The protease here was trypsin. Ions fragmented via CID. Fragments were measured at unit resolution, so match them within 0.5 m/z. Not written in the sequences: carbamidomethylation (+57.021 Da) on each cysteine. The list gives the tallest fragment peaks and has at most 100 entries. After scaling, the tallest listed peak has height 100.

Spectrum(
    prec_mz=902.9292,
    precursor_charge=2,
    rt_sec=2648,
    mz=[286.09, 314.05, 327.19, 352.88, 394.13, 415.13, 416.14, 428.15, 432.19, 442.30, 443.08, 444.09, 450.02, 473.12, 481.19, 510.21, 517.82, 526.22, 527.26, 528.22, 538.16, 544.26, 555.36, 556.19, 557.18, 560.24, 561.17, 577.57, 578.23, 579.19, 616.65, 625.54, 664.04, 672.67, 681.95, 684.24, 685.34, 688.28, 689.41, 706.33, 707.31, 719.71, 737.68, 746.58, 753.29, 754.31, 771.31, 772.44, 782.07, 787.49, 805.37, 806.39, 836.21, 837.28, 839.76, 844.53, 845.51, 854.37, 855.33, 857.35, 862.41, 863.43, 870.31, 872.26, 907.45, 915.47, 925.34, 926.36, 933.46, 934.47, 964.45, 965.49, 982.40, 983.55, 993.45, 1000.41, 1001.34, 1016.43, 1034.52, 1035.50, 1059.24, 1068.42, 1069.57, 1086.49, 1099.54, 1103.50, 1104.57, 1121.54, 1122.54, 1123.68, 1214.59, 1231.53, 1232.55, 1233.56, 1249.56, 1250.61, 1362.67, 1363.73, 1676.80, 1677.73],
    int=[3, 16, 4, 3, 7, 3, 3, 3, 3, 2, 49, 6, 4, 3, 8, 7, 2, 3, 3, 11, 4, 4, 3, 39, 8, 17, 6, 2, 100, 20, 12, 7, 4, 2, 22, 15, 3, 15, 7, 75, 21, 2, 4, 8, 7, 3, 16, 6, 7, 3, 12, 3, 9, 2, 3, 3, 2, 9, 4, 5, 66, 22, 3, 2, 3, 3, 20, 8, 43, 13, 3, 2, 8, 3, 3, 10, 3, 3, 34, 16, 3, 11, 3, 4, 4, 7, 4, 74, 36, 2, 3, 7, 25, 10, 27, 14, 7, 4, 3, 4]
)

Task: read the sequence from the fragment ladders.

With m/z 902.9292 and charge 2+, the precursor has a neutral mass of 1803.844 Da.

y series read C-terminus first; origin at water plus a proton (19.018):
y ion 394.13: +375.11 = an unresolved gap
y ion 481.19: +87.06 = S
y ion 578.23: +97.04 = P
y ion 706.33: +128.10 = K/Q
y ion 805.37: +99.04 = V
y ion 862.41: +57.04 = G
y ion 933.46: +71.05 = A
y ion 1034.52: +101.06 = T
y ion 1121.54: +87.02 = S
y ion 1249.56: +128.02 = K/Q
y ion 1362.67: +113.11 = L/I
How far from the last y ion to MH+? 442.18 = an unresolved gap

b series, N-terminal residue first, counted from a proton (1.007):
b ion 314.05: +313.04 = an unresolved gap
b ion 443.08: +129.03 = E
b ion 556.19: +113.11 = L/I
b ion 684.24: +128.05 = K/Q
b ion 771.31: +87.07 = S
b ion 872.26: +100.95 = T
b ion 1000.41: +128.15 = a gap consistent with K/Q, or A + G
b ion 1099.54: +99.13 = V

Partial sequence: [gap 313.04]EL(K/Q)STAGV(K/Q)PS[gap 375.11]. L = Leu or Ile.

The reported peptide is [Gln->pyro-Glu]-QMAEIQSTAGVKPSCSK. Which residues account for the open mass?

313.04 = [Gln->pyro-Glu]-QMA (calculated 313.110)
375.11 = C[Carbamidomethyl]SK (calculated 375.158)
Total: 1803.850 Da calculated, 1803.844 Da from the precursor.

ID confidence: very strong
Peak annotations:
  394.13 y3
  481.19 y4
  578.23 y5
  706.33 y6
  805.37 y7
  862.41 y8
  933.46 y9
  1034.52 y10
  517.82 y10++
  1121.54 y11
  1249.56 y12
  1362.67 y13
  681.95 y13++
  746.58 y14++
  314.05 b3
  443.08 b4
  556.19 b5
  684.24 b6
  771.31 b7
  872.26 b8
  1000.41 b10
  1099.54 b11
  560.24 y5-H2O
  688.28 y6-H2O
  1016.43 y10-H2O
  1103.50 y11-H2O
  1231.53 y12-H2O
  1232.55 y12-NH3
  1676.80 y16-NH3
  538.16 b5-H2O
  753.29 b7-H2O
  854.37 b8-H2O
  925.34 b9-H2O
  982.40 b10-H2O
  286.09 a3
  415.13 a4
  528.22 a5
  444.09 b4 isotope
  557.18 b5 isotope
  579.19 y5 isotope
  685.34 b6 isotope
  689.41 y6-H2O isotope
  707.31 y6 isotope
  772.44 b7 isotope
  806.39 y7 isotope
  863.43 y8 isotope
  934.47 y9 isotope
  983.55 b10-H2O isotope
  1001.34 b10 isotope
  1035.50 y10 isotope
  1122.54 y11 isotope
  1233.56 y12-NH3 isotope
  1250.61 y12 isotope
  1363.73 y13 isotope